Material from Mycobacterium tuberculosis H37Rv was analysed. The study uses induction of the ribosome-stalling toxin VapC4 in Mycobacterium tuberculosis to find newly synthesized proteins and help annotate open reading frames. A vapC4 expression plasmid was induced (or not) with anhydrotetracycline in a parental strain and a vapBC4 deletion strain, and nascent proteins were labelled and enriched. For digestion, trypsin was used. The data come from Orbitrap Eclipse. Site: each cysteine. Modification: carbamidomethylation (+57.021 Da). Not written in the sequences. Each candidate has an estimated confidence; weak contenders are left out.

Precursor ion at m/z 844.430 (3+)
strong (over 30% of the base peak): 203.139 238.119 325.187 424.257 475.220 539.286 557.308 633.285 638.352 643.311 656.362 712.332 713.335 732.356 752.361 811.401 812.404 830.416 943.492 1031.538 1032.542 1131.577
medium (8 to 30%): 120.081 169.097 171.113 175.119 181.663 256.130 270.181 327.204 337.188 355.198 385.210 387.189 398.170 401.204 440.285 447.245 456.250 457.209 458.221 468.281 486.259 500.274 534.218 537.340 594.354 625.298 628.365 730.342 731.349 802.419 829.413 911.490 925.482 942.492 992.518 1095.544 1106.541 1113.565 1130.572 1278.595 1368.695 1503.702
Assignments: {"y1": 175.119, "y4": 534.218, "y5": 633.285, "y6": 732.356, "y8": 992.518, "y9": 1106.541, "y11": 1278.595, "y14": 1503.702, "y14++": 752.361, "b3": 325.187, "b4": 424.257, "b5": 537.340, "b6": 594.354, "y21-NH3++": 1095.544, "b9-H2O": 911.490, "internal VIG": 270.181, "internal VQV": 327.204, "internal TSVP": 385.210, "internal PGAGD": 398.170, "internal VQVI": 440.285, "immonium F": 120.081}
Best hit: PVQVIGFTSVPGAGDNFLVVDEDR
Estimated confidence: high, 99%
Modifications: none | Chemical formula: C113H175N29O37 | Theoretical neutral mass: 2530.2704 Da | Cleavages seen: 12 of 23 | Protein: Translation initiation factor IF-2 (infB, P9WKK1) | Protein positions: 637-660 | Protein's organism: Mycobacterium tuberculosis | Order taken from the database: P1-Q3, F7-V10, P11-A13, G14-D15, F17-L18, D21-D23